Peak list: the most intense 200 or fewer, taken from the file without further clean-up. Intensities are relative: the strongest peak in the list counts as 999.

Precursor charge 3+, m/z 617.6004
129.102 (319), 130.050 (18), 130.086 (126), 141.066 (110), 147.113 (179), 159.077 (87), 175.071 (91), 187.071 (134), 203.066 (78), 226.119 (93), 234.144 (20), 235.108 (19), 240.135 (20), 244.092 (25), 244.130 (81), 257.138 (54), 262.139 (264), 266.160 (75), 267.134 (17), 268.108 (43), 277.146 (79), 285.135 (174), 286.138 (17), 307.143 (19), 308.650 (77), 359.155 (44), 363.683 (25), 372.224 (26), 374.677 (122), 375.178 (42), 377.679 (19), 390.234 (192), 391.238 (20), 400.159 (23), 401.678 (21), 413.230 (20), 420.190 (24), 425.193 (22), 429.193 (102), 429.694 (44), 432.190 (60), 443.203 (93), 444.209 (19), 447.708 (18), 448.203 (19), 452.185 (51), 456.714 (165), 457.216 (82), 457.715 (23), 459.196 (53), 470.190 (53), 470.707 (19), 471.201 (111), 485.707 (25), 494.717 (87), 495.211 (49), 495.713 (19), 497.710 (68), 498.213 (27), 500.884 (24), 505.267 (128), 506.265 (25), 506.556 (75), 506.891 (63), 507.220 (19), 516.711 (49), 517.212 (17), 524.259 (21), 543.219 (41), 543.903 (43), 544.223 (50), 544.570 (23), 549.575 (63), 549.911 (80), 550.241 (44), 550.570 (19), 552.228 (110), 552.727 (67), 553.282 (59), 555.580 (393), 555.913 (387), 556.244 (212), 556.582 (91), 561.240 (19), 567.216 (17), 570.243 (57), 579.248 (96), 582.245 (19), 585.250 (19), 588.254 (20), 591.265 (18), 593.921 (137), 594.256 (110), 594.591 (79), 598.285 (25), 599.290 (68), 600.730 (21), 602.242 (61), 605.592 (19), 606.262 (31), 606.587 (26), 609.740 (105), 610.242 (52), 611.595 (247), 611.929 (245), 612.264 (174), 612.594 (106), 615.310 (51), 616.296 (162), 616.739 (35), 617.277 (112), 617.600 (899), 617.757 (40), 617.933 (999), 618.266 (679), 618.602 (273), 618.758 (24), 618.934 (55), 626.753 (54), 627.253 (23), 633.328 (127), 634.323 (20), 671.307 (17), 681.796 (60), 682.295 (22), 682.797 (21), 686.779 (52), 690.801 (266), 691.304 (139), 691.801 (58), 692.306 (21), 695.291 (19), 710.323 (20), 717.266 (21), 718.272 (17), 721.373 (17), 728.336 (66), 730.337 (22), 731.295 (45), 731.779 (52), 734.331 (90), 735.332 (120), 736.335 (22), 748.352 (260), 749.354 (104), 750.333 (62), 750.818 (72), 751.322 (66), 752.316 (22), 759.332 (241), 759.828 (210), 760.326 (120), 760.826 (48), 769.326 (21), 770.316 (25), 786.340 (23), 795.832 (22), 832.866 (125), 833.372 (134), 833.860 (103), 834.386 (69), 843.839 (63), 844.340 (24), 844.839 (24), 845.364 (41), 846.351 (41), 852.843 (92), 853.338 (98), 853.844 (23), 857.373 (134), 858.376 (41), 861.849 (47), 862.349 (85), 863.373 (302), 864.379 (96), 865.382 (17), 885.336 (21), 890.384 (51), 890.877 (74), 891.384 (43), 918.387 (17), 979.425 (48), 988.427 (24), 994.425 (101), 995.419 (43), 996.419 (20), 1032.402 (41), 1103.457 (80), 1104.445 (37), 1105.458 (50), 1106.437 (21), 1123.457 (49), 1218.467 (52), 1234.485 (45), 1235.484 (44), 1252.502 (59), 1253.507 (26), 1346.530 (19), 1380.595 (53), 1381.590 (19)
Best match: ADFHKEEMDDQDKDK
Reliability: 99%
PTMs: none | Elemental formula: C76H115N21O31S | Precursor mass error: +0.3 ppm | Matched intensity: 77% | Backbone bonds with an ion: 14 of 14 | Species: Homo sapiens | Precursor neutral mass: 1849.779 Da | Order not fixed by the main ion series: none
Assignments: 617.933 = prec(3+) M+1; 617.600 = prec(3+); 618.266 = prec(3+) M+2; 555.580 = y13(3+); 555.913 = y13(3+) M+1; 129.102 = y1-H2O; 863.373 = y7; 618.602 = prec(3+) M+3; 690.801 = y11(2+); 262.139 = y2; 748.352 = y6; 611.595 = prec-H2O(3+); 611.929 = prec-H2O(3+) M+1; 759.332 = y12(2+); 556.244 = y13(3+) M+2; 759.828 = y12(2+) M+1; 390.234 = y3; 147.113 = y1; 612.264 = prec-H2O(3+) M+2; 285.135 = FH internal; 691.304 = y11(2+) M+1; 593.921 = y14(3+); 857.373 = b7; 833.372 = y13(2+) M+1; 187.071 = b2; 505.267 = y4; 633.328 = y5; 130.086 = y1-NH3; 832.866 = y13(2+); 374.677 = y6(2+); 760.326 = y12(2+) M+2; 471.201 = b4; 594.256 = y14(3+) M+1; 552.228 = b9(2+); 612.594 = prec-H2O(3+) M+3; 609.740 = b10(2+); 749.354 = y6 M+1; 429.193 = b7(2+); 994.425 = y8; 853.338 = b14(2+) M+1; 864.379 = y7 M+1; 443.203 = a4; 852.843 = b14(2+); 556.582 = y13(3+) M+3; 494.717 = b8(2+); 159.077 = a2; 244.130 = y2-H2O; 1103.457 = b9; 594.591 = y14(3+) M+2; 308.650 = y5-NH3(2+); 506.556 = y12(3+); 266.160 = HK internal; 750.818 = y12-NH3(2+); 497.710 = y8(2+); 599.290 = b5; 552.727 = b9(2+) M+1; 728.336 = b6; 751.322 = y12-NH3(2+) M+1; 843.839 = b14-H2O(2+); 506.891 = y12(3+) M+1; 750.333 = y12-H2O(2+); 432.190 = y7(2+); 681.796 = y11-H2O(2+); 1252.502 = y10; 691.801 = y11(2+) M+2; 626.753 = y10(2+); 257.138 = FH-CO internal; 1380.595 = y11; 1218.467 = b10; 610.242 = b10(2+) M+1; 890.384 = y14(2+); 615.310 = y5-H2O; 1105.458 = y9-H2O; 1123.457 = y9; 760.826 = y12(2+) M+3; 1234.485 = y10-H2O; 1235.484 = y10-H2O M+1; 359.155 = DKD internal; 429.694 = b7(2+) M+1; 375.178 = y6(2+) M+1; 846.351 = y7-NH3; 543.219 = b9-H2O(2+); 845.364 = y7-H2O; 858.376 = b7 M+1; 498.213 = y8(2+) M+1; 1253.507 = y10 M+1; 372.224 = y3-H2O; 244.092 = DQ internal; 506.265 = y4 M+1; 485.707 = b8-H2O(2+); 844.839 = b14-H2O(2+) M+2; 844.340 = b14-H2O(2+) M+1; 420.190 = b7-H2O(2+); 988.427 = b8; 627.253 = y10(2+) M+1; 853.844 = b14(2+) M+2; 400.159 = DFH internal; 730.337 = y6-H2O; 682.295 = y11-H2O(2+) M+1; 1106.437 = y9-NH3; 692.306 = y11(2+) M+3; 600.730 = b10-H2O(2+); 682.797 = y11-H2O(2+) M+2; 413.230 = FHK internal; 391.238 = y3 M+1; 710.323 = b6-H2O; 1381.590 = y11 M+1; 507.220 = y12(3+) M+2; 1346.530 = b11; 444.209 = a4 M+1; 865.382 = y7 M+2; 286.138 = FH internal M+1

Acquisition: Sample from Homo sapiens. Sample details: material: peripheral blood mononuclear cell nuclear extract; treatment: none (nuclear proteome); extract: nuclear extract, FASP digest; method: label-free, SAX fractionation; fraction: SAX pH 4. Which fragmentation method? HCD.